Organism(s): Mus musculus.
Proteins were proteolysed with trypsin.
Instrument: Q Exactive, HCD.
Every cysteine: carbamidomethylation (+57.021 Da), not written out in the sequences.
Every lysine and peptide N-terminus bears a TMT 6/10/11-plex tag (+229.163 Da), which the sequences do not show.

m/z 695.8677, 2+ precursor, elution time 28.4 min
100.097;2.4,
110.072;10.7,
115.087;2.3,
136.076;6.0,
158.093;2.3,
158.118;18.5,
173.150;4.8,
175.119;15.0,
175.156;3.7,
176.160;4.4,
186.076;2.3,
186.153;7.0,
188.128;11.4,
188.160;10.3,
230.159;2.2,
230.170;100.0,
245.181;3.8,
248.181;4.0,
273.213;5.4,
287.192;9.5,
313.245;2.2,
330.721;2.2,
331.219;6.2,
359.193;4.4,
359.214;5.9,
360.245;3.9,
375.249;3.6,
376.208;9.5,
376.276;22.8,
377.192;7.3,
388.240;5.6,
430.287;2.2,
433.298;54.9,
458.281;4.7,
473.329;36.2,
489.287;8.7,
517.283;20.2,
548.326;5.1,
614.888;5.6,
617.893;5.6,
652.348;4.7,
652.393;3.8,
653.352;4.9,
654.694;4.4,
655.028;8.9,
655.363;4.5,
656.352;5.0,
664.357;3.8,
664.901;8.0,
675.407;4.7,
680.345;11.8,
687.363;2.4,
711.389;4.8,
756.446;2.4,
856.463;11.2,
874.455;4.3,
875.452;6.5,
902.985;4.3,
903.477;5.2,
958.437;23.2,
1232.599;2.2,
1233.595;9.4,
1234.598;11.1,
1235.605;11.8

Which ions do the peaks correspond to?
y(1) 376.276; y(2) 433.298; y(3) 548.326; y(4) 711.389; y(5) 874.455; b(1) 287.192; b(2) 388.240; b(3) 517.283; b(4) 680.345; b(6) 958.437; a(2) 360.245; a(3) 489.287; a(4) 652.348; imm. Y 136.076; intact tag 230.170

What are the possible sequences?
GTEYYDGK
P(correct): 99%

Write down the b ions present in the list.
b1, b2, b3, b4 and b6.

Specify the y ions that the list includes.
y1, y2, y3, y4 and y5.

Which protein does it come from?
Activating signal cointegrator 1 complex subunit 3 (Ascc3, E9PZJ8), residues 1665 to 1672.